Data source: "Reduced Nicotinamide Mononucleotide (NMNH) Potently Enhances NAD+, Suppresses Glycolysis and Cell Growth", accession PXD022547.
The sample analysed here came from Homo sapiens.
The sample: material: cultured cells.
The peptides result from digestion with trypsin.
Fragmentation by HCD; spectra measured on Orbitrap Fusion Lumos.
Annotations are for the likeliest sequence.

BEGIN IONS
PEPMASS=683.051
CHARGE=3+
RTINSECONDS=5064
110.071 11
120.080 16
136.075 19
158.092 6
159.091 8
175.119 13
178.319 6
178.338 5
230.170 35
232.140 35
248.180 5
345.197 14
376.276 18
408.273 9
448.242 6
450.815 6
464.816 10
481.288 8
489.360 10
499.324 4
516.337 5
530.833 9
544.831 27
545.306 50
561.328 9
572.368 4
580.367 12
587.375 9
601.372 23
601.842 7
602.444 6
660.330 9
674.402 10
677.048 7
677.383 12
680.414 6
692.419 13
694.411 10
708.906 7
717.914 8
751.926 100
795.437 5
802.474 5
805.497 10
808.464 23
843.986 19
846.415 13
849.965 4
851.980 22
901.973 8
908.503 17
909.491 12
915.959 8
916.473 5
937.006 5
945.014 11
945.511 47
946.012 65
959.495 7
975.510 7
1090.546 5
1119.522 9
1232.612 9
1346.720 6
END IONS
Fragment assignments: 175.119 y1; 232.140 y2; 545.306 y5; 660.330 y6; 846.415 y7; 959.495 y8; 1119.522 y9; 1232.612 y10; 795.437 y11^2; 851.980 y12^2; 345.197 b1; 408.273 b3^2; 464.816 b4^2; 544.831 b5^2; 601.372 b6^2; 694.411 b7^2; 751.926 b8^2; 808.464 b9^2; 843.986 b10^2; 908.503 b11^2; 158.092 y1-NH3; 677.048 prec-H2O^3; 677.383 prec-NH3^3; 159.091 imm(W); 230.170 cleaved tag
Rank 1: [+229.1629]-DLK[+229.1629]LC[+57.0215]LWDLAEGR, high
Mods: a TMT 6/10/11-plex tag on the N-terminus, a TMT 6/10/11-plex tag on K3 and carbamidomethylation on C5 | Bond coverage: 12 of 12 | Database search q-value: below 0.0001